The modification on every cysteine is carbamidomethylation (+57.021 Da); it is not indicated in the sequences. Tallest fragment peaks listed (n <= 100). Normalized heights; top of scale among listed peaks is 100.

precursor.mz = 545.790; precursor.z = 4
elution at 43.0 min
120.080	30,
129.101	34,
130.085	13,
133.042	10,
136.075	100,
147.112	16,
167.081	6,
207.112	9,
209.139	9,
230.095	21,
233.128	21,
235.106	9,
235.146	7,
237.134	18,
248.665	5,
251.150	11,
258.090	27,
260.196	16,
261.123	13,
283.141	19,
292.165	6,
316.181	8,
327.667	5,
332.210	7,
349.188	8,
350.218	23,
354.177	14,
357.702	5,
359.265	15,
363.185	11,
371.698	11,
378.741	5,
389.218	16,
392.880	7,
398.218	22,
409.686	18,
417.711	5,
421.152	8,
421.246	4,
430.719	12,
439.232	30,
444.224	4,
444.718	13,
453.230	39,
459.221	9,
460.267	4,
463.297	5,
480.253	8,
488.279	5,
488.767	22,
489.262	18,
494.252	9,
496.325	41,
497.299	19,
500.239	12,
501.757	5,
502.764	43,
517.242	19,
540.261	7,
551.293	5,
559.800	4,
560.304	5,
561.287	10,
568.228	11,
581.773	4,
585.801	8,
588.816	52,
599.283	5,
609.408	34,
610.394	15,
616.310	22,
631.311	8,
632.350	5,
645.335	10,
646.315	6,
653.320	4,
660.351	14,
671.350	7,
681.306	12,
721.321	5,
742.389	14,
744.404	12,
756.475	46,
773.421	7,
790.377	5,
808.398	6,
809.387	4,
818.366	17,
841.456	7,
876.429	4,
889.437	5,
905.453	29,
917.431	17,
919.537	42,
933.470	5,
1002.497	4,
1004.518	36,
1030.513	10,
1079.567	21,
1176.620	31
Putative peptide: PYKPGQAYVPCYFIHVLK
Reliability: firm
Mods: only the fixed ones; Elemental formula: C106H154N24O24S; Theoretical neutral mass: 2179.1289 Da; Cleavages seen: 14 of 17; From protein: Glycine N-methyltransferase (Gnmt, Q9QXF8); Position in protein: 273-290; Neutral mass: 2179.131 Da; Residues whose order the peaks leave open: P1-Y2, P4-Q6
Ion assignments:
m/z 136.075: Y immonium
m/z 588.816: y(9)++
m/z 756.475: y(6)
m/z 502.764: b(9)++
m/z 919.537: y(7)
m/z 496.325: y(4)
m/z 453.230: b(8)++
m/z 1004.518: b(9)
m/z 609.408: y(5)
m/z 129.101: y(1)-H2O
m/z 1176.620: y(9)
m/z 120.080: F immonium
m/z 905.453: b(8)
m/z 258.090: int(PC)
m/z 350.218: int(IHV)
m/z 616.310: int(PGQAYV)
m/z 398.218: int(FIH)
m/z 230.095: int(PC-CO)
m/z 1079.567: y(8)
m/z 233.128: a(2)
m/z 517.242: int(PGQAY)
m/z 283.141: int(PGQ)
m/z 237.134: int(HV)
m/z 818.366: int(PCYFIH)
m/z 147.112: y(1)
m/z 260.196: y(2)
m/z 389.218: b(3)
m/z 359.265: y(3)
m/z 742.389: b(7)
m/z 354.177: int(PGQA)
m/z 444.718: b(8)-NH3++
m/z 130.085: y(1)-NH3
m/z 261.123: b(2)
m/z 681.306: int(PCYFI)
m/z 363.185: b(7)-NH3++
m/z 251.150: int(IH)
m/z 371.698: b(7)++
m/z 133.042: C(cam) immonium
m/z 494.252: b(9)-NH3++
m/z 209.139: int(HV-CO)
m/z 235.106: int(AY)
m/z 207.112: int(AY-CO)
m/z 421.152: int(PCY)
m/z 480.253: y(11)+++
m/z 631.311: b(11)++
m/z 392.880: y(9)+++
m/z 671.350: b(6)
m/z 292.165: int(YK)
m/z 327.667: b(6)-NH3++
m/z 378.741: y(6)++
m/z 248.665: y(4)++
m/z 551.293: b(10)++
m/z 444.224: b(8)-H2O++
m/z 460.267: y(7)++

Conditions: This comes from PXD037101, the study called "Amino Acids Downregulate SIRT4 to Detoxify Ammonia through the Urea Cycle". The sample comes from Mus musculus. Recorded for this sample: material: liver; extract: carbamyl-lysine peptide immunoenrichment. Enzyme used for proteolysis: trypsin. For these measurements the instrument was Orbitrap Fusion Lumos and fragmentation was done by HCD.